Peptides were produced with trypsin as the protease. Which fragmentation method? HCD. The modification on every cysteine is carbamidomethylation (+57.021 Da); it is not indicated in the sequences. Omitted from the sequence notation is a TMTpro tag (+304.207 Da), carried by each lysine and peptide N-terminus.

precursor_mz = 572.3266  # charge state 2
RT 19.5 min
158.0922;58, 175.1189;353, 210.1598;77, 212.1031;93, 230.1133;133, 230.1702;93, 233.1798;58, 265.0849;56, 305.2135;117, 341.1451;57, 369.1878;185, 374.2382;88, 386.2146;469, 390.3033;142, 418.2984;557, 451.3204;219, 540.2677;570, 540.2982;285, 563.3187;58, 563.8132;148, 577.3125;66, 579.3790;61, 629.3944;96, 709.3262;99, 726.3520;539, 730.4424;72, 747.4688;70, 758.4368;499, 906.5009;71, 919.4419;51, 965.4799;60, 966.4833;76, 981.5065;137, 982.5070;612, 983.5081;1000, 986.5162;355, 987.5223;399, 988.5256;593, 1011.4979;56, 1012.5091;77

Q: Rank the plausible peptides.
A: {"LPNEPNR": "strong"}

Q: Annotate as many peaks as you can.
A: b1 = 418.2984 | y6 = 726.3520 | b4 = 758.4368 | y3 = 386.2146 | y1 = 175.1189 | y3-NH3 = 369.1878 | precursor-NH3^2 = 563.8132 | a1 = 390.3033 | tag ion = 305.2135 | y6-NH3 = 709.3262 | b3 = 629.3944 | a4 = 730.4424 | precursor-H2O^2 = 563.3187 | y1-NH3 = 158.0922 | int(PNE) = 341.1451

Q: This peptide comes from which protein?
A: Dipeptidyl peptidase 9 (Dpp9, Q8BVG4), residues 792 to 798.

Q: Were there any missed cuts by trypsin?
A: Count: 0.